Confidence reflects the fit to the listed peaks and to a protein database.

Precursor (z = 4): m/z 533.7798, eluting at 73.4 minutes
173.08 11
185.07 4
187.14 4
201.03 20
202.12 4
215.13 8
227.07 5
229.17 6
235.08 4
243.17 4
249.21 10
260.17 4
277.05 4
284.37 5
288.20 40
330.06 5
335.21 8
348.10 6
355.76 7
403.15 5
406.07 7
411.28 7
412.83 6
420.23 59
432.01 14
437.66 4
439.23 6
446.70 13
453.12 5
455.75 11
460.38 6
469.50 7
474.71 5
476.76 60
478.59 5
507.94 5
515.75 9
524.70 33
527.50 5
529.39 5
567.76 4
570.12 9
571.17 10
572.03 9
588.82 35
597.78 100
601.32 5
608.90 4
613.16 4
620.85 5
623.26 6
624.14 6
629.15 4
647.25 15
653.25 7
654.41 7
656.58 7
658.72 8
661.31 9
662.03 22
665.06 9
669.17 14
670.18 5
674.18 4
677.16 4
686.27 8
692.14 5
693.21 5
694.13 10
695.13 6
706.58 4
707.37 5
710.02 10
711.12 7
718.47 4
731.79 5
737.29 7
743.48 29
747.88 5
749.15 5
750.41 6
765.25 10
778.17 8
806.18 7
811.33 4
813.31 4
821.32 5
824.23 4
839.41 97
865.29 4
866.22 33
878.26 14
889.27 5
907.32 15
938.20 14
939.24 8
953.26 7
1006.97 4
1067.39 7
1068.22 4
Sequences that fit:
#1 GTLHVSDEVEIIGIHEDIR (confidence 0.99)
Calculated monoisotopic mass: 2131.0909 Da | Mass error: -0.4 ppm | Matched intensity: 46% | Cleavages seen: 10 of 18 | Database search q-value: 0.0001 | Precursor neutral mass: 2131.090 Da | Residues the ladder does not order: G1-T2, L3-D7, G13-I14, H15-E16, I18-R19
Peaks accounted for: 597.78: y10++ | 839.41: y7 | 476.76: y8++ | 420.23: b8++ or y7++ | 288.20: y2 | 588.82: y10-H2O++ | 647.25: y11++ or b12++ | 938.20: b9 | 432.01: y11+++ | 669.17: y5 | 710.02: b7 | 765.25: y6-NH3 | 335.21: y5++ | 658.72: y17+++ | 939.24: b9 iso1 | 1067.39: b10 | 403.15: y3 | 670.18: y5 iso1 | 1068.22: b10 iso1

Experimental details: The digest was prepared with trypsin. Measured on Orbitrap Fusion Lumos (HCD). Fragment tolerance: 0.5 m/z.